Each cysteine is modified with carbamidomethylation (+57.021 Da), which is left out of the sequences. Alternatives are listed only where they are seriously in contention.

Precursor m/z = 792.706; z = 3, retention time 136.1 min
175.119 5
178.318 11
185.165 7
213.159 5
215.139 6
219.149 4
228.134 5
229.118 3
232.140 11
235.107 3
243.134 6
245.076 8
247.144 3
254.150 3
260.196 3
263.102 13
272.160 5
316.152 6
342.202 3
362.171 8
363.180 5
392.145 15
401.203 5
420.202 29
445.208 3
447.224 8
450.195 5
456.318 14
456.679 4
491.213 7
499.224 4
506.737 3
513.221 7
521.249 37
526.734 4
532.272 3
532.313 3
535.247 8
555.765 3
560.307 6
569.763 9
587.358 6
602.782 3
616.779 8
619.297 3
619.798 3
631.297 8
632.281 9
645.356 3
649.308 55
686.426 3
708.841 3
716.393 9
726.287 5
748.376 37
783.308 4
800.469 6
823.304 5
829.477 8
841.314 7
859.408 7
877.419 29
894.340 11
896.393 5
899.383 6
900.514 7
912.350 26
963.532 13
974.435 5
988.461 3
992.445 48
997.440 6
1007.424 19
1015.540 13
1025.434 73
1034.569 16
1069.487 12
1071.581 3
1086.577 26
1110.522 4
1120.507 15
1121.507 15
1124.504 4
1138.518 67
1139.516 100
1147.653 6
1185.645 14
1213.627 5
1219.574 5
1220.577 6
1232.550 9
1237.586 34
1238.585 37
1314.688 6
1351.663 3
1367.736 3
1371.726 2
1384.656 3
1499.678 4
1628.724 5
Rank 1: ELCDAHDALLVFDEVQTGMGR
P(correct): 99%
Other contenders: none
PTMs: only the fixed ones
Monoisotopic mass: 2375.0886 Da
Matched intensity: 74%
Cleavages seen: 16 of 20
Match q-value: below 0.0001
What each peak is:
175.119  y1+
185.165  internal-LV-CO
213.159  internal-LV
215.139  a2+
219.149  internal-VF-CO
228.134  internal-VQ
229.118  internal-EV
232.140  y2+
235.107  internal-FD-CO
243.134  b2+
245.076  internal-DE
247.144  internal-VF
263.102  internal-FD
316.152  y6-H2O++
362.171  internal-VFD
363.180  y3+
392.145  internal-FDE
420.202  y4+
456.679  b8++
491.213  internal-VFDE
513.221  b9++
521.249  y5+
569.763  b10++
619.297  b11++
619.798  y11++
631.297  y6-H2O+
632.281  y6-NH3+
649.308  y6+
726.287  b6+
748.376  y7+
823.304  b7-H2O+
841.314  b7+
859.408  y8-H2O+
877.419  y8+
894.340  b8-H2O+
912.350  b8+
974.435  y9-H2O+
992.445  y9+
997.440  a9+
1007.424  b9-H2O+
1025.434  b9+
1110.522  a10+
1120.507  b10-H2O+
1121.507  y10-H2O+
1138.518  b10+
1139.516  y10+
1219.574  b11-H2O+
1220.577  y11-H2O+
1237.586  b11+
1238.585  y11+
1351.663  y12+
1384.656  b12+
1499.678  b13+
1628.724  b14+

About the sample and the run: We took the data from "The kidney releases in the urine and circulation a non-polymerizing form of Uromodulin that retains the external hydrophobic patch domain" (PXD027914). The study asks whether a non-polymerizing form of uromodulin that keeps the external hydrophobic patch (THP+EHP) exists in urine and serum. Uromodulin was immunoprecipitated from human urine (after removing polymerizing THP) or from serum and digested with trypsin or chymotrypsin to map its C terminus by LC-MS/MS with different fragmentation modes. Digestion: trypsin. Fragment ions were generated by HCD.